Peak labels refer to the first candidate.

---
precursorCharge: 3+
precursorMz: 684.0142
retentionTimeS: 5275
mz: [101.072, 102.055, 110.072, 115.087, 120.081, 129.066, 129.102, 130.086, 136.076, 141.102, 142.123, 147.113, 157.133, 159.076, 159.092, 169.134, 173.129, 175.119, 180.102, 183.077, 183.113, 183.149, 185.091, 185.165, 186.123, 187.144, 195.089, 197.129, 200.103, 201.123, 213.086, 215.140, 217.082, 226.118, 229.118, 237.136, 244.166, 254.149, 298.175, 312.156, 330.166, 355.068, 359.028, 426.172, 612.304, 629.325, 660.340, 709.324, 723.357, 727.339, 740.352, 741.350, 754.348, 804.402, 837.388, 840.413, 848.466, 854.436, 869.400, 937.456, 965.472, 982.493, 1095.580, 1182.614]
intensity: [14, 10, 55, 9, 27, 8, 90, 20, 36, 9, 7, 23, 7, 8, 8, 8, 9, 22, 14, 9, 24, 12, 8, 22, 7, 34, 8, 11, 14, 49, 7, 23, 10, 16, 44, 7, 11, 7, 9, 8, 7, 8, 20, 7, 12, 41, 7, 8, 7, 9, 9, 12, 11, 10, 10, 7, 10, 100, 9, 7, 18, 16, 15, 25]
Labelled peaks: 101.072: Imm-Q, 102.055: Imm-E, 110.072: Imm-H, 201.123: a2, 229.118: b2, 312.156: int DLT-H2O, 330.166: int DLT, 612.304: y5-NH3, 629.325: y5, 660.340: y11 2+, 723.357: y13-H2O 2+, 740.352: y6-NH3, 854.436: y7, 965.472: y8-NH3, 982.493: y8, 1095.580: y9, 1182.614: y10
Best candidate: LDLTGSSGHSLQPQPRDEL
Reliability: 0.90
Modifications: none; Formula: C86H140N26O32; Monoisotopic mass: 2049.0127 Da; Precursor mass error: +3.9 ppm; Share of listed intensity explained: 39%; Bond coverage: 7 of 18; Protein match: Inactive glycosyltransferase 25 family member 3 (CERCAM, Q5T4B2); Position in protein: 577-595; Protein's organism: Homo sapiens; Order not fixed by the main ion series: L1-D2, L3-G8, P13-Q14, P15-L19

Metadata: Taxon: Homo sapiens. Sample conditions: material: primary fibroblasts; treatment: untreated control; extract: cytoplasmic fraction; method: LC-MS/MS data-dependent, Q Exactive, label-free. The technique used to fragment the peptides was HCD.